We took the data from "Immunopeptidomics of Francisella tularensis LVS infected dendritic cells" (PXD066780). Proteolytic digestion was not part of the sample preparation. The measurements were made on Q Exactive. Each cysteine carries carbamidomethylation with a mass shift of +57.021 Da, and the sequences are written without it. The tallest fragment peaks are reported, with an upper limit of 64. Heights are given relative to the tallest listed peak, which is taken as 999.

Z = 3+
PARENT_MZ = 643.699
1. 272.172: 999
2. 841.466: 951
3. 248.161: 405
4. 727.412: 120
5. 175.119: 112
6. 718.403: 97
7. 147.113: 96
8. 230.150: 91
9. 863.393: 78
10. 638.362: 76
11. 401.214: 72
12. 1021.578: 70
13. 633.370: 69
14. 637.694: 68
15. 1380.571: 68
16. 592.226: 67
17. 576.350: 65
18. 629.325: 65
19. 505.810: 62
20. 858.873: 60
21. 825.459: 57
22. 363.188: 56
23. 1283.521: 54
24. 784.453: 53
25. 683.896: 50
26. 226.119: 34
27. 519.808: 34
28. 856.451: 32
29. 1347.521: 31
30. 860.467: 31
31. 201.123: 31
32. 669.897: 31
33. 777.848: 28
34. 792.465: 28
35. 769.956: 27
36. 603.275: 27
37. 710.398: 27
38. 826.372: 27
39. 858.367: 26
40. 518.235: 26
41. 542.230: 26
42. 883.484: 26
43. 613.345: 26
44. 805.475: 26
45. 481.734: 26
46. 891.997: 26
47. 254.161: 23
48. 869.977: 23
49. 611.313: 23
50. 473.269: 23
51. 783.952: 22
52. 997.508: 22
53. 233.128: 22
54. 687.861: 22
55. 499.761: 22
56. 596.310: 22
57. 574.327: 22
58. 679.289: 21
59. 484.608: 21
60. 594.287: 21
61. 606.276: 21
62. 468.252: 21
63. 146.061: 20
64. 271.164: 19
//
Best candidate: VERRLTSPVINTSLDTK - secure
Formula: C82H145N25O28 | Share of listed intensity explained: 48% | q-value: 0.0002 | Source protein: Ankyrin repeat domain-containing protein 13A (Ankrd13a, Q80UP5) | Residues: 223-239 | Species: Mus musculus | Measured neutral mass: 1928.075 Da
What each peak is:
841.466	b15^2+
248.161	y2
727.412	b13^2+
718.403	b13-H2O^2+
147.113	y1
230.150	y2-H2O
1021.578	b9-NH3
633.370	b11^2+
637.694	precursor-H2O^3+
576.350	b10^2+
825.459	b7-NH3
363.188	y3
683.896	b12^2+
519.808	b9^2+
201.123	a2
883.484	b16-NH3^2+
891.997	b16^2+
783.952	b14^2+
271.164	b4^2+